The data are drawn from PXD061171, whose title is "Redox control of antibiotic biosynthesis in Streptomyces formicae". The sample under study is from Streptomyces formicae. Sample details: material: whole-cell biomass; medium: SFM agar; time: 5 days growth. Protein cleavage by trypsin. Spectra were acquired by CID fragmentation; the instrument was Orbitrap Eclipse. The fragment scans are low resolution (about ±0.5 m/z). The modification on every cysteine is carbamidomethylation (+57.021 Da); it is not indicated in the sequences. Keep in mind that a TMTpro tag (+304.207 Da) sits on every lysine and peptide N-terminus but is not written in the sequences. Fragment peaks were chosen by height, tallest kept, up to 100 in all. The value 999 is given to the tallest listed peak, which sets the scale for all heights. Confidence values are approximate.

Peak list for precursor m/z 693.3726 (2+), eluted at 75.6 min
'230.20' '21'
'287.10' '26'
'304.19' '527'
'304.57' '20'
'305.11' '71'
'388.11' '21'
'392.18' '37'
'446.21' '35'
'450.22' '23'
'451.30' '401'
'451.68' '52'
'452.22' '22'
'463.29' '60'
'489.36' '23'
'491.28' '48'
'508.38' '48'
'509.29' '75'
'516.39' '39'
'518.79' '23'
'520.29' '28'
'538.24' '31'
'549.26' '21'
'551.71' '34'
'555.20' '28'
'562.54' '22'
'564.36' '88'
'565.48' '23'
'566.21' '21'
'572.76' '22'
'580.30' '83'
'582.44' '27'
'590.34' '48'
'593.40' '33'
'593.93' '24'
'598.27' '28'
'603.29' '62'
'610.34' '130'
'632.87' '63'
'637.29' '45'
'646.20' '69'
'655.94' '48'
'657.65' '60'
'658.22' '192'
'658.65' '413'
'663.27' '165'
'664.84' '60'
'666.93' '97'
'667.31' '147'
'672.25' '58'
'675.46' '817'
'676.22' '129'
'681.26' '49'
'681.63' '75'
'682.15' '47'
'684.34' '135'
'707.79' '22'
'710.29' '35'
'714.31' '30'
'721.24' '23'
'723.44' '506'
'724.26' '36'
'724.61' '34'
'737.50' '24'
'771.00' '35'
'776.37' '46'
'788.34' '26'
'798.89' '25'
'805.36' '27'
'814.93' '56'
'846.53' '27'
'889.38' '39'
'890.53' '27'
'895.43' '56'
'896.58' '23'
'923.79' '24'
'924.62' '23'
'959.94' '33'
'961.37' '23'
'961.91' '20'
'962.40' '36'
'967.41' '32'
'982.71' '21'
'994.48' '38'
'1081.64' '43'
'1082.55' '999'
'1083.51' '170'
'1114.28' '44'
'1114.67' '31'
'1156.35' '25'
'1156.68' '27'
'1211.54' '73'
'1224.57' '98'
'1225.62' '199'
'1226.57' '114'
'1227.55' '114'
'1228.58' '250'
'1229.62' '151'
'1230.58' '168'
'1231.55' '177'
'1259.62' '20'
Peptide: SAFIPFDER, firm, 99%
Calculated monoisotopic mass: 1384.7312 Da
Intensity explained: 33%
Precursor neutral mass: 1384.731 Da
Order not shown by the fragments: F6-D7
Peak identities: y2+ at 304.19, y4+ at 566.21, y5+ at 663.27, y6+ at 776.37, y8+ at 994.48, b1+ at 392.18, b2+ at 463.29, b3+ at 610.34, b4+ at 723.44, b7+ at 1082.55, b8+ at 1211.54, y2-NH3+ at 287.10, y4-NH3+ at 549.26, a3+ at 582.44, precursor-H2O++ at 684.34, b4+ isotope at 724.26, b7+ isotope at 1083.51